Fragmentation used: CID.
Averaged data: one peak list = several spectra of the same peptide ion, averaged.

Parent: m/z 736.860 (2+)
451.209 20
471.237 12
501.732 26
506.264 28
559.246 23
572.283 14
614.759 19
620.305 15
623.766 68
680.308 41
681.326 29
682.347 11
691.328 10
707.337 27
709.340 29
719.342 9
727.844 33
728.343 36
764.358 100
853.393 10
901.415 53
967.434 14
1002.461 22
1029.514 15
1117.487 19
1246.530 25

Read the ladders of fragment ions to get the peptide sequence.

Charge 2+ and m/z 736.860 put the neutral mass of the precursor at 1471.705 Da.

For the y series, read from the C-terminus and start from water plus a proton (19.018):
y 506.264: +487.246 = an unread stretch
y 620.305: +114.041 = N
y 707.337: +87.032 = S
y 764.358: +57.021 = G
y 901.415: +137.057 = H
y 1002.461: +101.046 = T
y 1117.487: +115.026 = D
y 1246.530: +129.043 = E
Spacing between the final y ion and MH+: 226.18 = perhaps L/I + L/I

Reading the b ions from the N-terminus, with a proton (1.007) as the start:
b 471.237: +470.230 = an unread stretch
b 572.283: +101.046 = T
b 709.340: +137.057 = H
b 853.393: +144.053 = possibly G + S
b 967.434: +114.041 = N
MH+ - H2O - last b ion: 487.27 = an unread stretch

Result: <gap 226.18>EDTHGSN<gap 487.246>, incomplete where a mass is shown.

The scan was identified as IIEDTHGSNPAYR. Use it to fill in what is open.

226.18 = II (calculated 226.168)
487.246 = PAYR (calculated 487.254)
Its calculated mass is 1471.706 Da, and the precursor gives 1471.705.

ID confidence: 0.99
Peaks accounted for: 451.209: y8(2+) | 471.237: b4 | 501.732: y9(2+) | 506.264: y4 | 559.246: y10(2+) | 572.283: b5 | 614.759: y11-18(2+) | 620.305: y5 | 623.766: y11(2+) | 680.308: y12(2+) | 691.328: b6-18 | 707.337: y6 | 709.340: b6 | 727.844: p-18(2+) | 728.343: p-17(2+) | 764.358: y7 | 853.393: b8 | 901.415: y8 | 967.434: b9 | 1002.461: y9 | 1117.487: y10 | 1246.530: y11